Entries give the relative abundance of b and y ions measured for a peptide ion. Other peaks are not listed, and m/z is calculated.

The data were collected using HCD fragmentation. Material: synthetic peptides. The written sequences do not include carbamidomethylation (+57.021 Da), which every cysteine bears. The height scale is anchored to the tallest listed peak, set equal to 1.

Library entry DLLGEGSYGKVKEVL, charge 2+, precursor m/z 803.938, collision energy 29
132.102 0.07 (y1)
229.118 1.00 (b2)
231.170 0.14 (y2)
342.202 0.27 (b3)
360.213 0.03 (y3)
399.224 0.20 (b4)
488.308 0.18 (y4)
528.266 0.11 (b5)
540.308 0.05 (y10++)
585.288 0.04 (b6)
587.376 0.07 (y5)
604.830 0.04 (y11++)
624.335 0.24 (b12++)
633.340 0.24 (y12++)
672.320 0.04 (b7)
688.856 0.31 (b13++)
689.882 0.29 (y13++)
715.471 0.03 (y6)
738.391 0.23 (b14++)
746.424 0.05 (y14++)
772.493 0.15 (y7)
835.383 0.03 (b8)
935.556 0.09 (y8)
1020.500 0.03 (b10)
1022.588 0.06 (y9)
1079.609 0.27 (y10)
1119.568 0.10 (b11)
1208.652 0.07 (y11)
1247.663 0.12 (b12)
1265.674 0.25 (y12)
1376.706 0.01 (b13)
1378.758 0.04 (y13)

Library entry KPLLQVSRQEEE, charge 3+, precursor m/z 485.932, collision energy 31
148.060 0.90 (y1)
226.155 0.14 (b2)
277.103 0.04 (y2)
290.694 0.15 (b5++)
339.239 0.25 (b3)
383.745 0.02 (b7++)
452.323 0.44 (b4)
461.795 0.09 (b8++)
525.825 0.14 (b9++)
580.382 0.54 (b5)
590.346 0.86 (b10++)
654.867 1.00 (b11++)
679.450 0.10 (b6)
690.305 0.10 (y5)
777.337 0.38 (y6)
876.406 0.19 (y7)

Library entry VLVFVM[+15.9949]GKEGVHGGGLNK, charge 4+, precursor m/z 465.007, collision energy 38
131.081 0.05 (y2++)
147.113 0.66 (y1)
213.160 1.00 (b2)
261.156 0.60 (y2)
341.685 0.30 (y7++)
374.240 0.05 (y3)
419.730 0.06 (y9++)
431.261 0.06 (y4)
433.887 0.12 (y13+++)
466.910 0.05 (y14+++)
488.283 0.24 (y5)
545.304 0.90 (y6)
548.299 0.05 (y11++)
576.810 0.42 (y12++)
650.327 0.40 (y13++)
682.363 0.77 (y7)
699.862 0.07 (y14++)
781.432 0.05 (y8)
838.453 0.40 (y9)
967.496 0.36 (y10)
1152.612 0.19 (y12)

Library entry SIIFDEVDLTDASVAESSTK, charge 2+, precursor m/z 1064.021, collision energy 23
147.113 0.02 (y1)
201.123 0.14 (b2)
248.160 0.03 (y2)
314.207 0.22 (b3)
335.193 0.06 (y3)
422.225 0.18 (y4)
461.276 0.09 (b4)
551.267 0.13 (y5)
576.303 0.11 (b5)
622.304 0.27 (y6)
705.345 0.21 (b6)
721.373 0.11 (y7)
804.414 0.22 (b7)
808.405 0.22 (y8)
879.442 0.17 (y9)
907.421 0.41 (y17++)
919.441 0.18 (b8)
963.963 0.39 (y18++)
994.469 0.43 (y10)
1020.505 0.03 (y19++)
1032.525 0.17 (b9)
1095.516 0.72 (y11)
1133.573 0.10 (b10)
1208.600 0.29 (y12)
1248.599 0.06 (b11)
1319.637 0.09 (b12)
1323.627 1.00 (y13)
1406.669 0.02 (b13)
1422.696 0.34 (y14)
1505.737 0.03 (b14)
1551.738 0.21 (y15)
1576.774 0.04 (b15)
1666.765 0.24 (y16)
1705.817 0.03 (b16)
1813.834 0.19 (y17)
1926.918 0.03 (y18)